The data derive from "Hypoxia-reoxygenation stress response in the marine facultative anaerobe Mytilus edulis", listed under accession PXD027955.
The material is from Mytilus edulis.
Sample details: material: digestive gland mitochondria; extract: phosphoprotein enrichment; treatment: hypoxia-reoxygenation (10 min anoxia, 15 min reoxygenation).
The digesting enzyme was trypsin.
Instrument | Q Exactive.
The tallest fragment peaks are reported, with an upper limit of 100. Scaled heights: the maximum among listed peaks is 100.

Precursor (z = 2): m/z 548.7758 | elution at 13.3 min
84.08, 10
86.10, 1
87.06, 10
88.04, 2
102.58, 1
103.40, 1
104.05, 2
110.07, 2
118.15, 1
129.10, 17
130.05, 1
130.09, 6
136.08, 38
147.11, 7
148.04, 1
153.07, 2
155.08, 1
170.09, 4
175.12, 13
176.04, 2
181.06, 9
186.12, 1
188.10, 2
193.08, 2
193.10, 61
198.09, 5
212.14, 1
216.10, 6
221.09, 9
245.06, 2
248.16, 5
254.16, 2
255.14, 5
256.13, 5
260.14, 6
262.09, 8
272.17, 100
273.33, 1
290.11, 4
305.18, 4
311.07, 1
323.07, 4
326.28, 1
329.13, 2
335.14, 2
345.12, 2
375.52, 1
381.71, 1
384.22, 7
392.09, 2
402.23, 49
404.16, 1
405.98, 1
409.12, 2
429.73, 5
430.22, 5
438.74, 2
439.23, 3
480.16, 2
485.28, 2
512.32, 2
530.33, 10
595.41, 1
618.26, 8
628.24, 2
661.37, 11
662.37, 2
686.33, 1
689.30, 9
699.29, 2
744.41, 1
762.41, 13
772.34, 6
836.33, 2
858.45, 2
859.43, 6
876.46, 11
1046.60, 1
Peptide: GYNTMKPGTK, probability 99%
Molecular formula: C47H77N13O15S; Monoisotopic mass: 1095.5383 Da; Precursor mass error: -1.1 ppm; Intensity explained: 59%; Bond coverage: 8 of 9; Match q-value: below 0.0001; Protein match: DUOX (MEDL_49121, A0A8S3TS27); Residues: 496-505; Precursor neutral mass: 1095.537 Da; Residues whose order the peaks leave open: G1-Y2
Matched peaks: {"Imm-K-NH3": 84.08, "Imm-N": 87.06, "Imm-M": 104.05, "y1-H2O": 129.10, "y1-NH3": 130.09, "Imm-Y": 136.08, "y1": 147.11, "int PG": 155.08, "int NT-CO": 188.10, "a2": 193.10, "int NT-H2O": 198.09, "int NT": 216.10, "b2": 221.09, "y2": 248.16, "int PGT": 256.13, "int MK": 260.14, "y3": 305.18, "b3": 335.14, "y7^2": 381.71, "y4-H2O": 384.22, "y4": 402.23, "y8-H2O^2": 429.73, "y8-NH3^2": 430.22, "y8^2": 438.74, "y5-H2O": 512.32, "y5": 530.33, "y6": 661.37, "y7-H2O": 744.41, "y7": 762.41, "y8-H2O": 858.45, "y8-NH3": 859.43, "y8": 876.46}
Likely co-fragmented peptide: NM[+15.9949]M[+15.9949]AAC[+57.0215]DPR, 2+, precursor 549.21. Ions: y1 175.12, b2 262.09, y2 272.17, b3 409.12, b4 480.16, y5 618.26, y6 689.30, y7 836.33